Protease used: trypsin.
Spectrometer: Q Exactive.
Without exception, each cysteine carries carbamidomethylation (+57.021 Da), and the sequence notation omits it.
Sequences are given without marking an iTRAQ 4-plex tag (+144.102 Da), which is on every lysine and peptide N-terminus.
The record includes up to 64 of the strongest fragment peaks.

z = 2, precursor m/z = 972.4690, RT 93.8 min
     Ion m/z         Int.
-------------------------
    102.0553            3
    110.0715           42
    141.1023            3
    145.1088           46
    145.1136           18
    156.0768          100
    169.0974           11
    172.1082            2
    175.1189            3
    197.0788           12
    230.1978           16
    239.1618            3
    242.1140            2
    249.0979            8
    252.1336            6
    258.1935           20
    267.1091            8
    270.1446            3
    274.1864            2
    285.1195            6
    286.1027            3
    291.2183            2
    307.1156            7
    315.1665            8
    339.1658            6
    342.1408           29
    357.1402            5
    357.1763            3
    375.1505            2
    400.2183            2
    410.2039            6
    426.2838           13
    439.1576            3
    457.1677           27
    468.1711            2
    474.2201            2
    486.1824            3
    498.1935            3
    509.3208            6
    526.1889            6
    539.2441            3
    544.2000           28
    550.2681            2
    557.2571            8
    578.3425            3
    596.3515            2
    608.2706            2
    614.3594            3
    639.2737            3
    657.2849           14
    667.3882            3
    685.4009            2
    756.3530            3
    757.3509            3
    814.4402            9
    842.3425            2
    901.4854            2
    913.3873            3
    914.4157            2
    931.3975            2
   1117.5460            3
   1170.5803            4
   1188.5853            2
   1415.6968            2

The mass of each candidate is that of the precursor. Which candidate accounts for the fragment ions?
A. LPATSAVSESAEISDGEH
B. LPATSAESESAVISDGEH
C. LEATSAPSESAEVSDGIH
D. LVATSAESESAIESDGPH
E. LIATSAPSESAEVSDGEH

It is B, LPATSAESESAVISDGEH.

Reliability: almost certain, 99%
Fragment annotation: y1 156.0768, y2 285.1195, y3 342.1408, y4 457.1677, y5 544.2000, y6 657.2849, y7 756.3530, y9 914.4157, b1 258.1935, b3 426.2838, b5 614.3594, b6 685.4009, b7 814.4402, b10 1117.5460, b11 1188.5853, y2-H2O 267.1091, y4-H2O 439.1576, y5-H2O 526.1889, y6-H2O 639.2737, b4-H2O 509.3208, b5-H2O 596.3515, b6-H2O 667.3882, b11-H2O 1170.5803, a1 230.1978, int. PA-CO 141.1023, int. PA 169.0974, int. PAT-H2O 252.1336, int. PAT 270.1446, int. PATS 357.1763, int. SAES 375.1505, int. PATSAE 557.2571, imm E 102.0553, imm H 110.0715, cleaved tag 145.1088